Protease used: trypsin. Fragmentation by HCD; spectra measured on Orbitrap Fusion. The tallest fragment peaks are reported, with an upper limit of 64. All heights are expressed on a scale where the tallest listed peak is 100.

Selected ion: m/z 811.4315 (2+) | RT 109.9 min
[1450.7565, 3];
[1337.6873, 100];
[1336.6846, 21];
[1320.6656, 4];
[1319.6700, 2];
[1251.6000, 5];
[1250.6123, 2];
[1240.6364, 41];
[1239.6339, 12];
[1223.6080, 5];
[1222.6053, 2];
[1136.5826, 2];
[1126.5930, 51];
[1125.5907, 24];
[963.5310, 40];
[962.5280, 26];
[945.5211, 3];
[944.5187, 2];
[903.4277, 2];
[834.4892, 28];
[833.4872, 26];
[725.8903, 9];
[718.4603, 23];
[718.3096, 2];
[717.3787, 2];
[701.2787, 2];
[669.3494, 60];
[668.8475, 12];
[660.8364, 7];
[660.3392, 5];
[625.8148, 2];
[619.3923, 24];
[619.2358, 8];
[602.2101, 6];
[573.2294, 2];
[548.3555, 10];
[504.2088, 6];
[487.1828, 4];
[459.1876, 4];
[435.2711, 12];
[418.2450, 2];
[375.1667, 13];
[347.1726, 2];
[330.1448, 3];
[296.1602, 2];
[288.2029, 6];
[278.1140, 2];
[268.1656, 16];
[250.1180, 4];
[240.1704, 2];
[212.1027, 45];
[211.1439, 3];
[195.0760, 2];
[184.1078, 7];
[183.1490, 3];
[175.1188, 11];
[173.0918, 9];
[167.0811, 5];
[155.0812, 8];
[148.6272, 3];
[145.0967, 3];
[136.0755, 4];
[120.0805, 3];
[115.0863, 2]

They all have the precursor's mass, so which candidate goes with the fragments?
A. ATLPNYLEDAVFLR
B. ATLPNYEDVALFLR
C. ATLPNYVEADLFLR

Choose B, ATLPNYEDVALFLR. Counting the matched b and y ions gives 10 for A, 14 for B and 11 for C.

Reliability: 99%
What each peak is: 120.0805 is immonium F; 136.0755 is immonium Y; 145.0967 is a2; 155.0812 is b2-H2O; 173.0918 is b2; 175.1188 is y1; 268.1656 is b3-H2O; 288.2029 is y2; 375.1667 is int. PNY; 418.2450 is y3-NH3; 435.2711 is y3; 504.2088 is int. PNYE; 548.3555 is y4; 619.2358 is int. PNYED; 619.3923 is y5; 660.3392 is b6; 668.8475 is y11^2; 718.4603 is y6; 833.4872 is y7; 944.5187 is y8-H2O; 962.5280 is y8; 1125.5907 is y9; 1222.6053 is y10-NH3; 1239.6339 is y10; 1319.6700 is y11-NH3; 1336.6846 is y11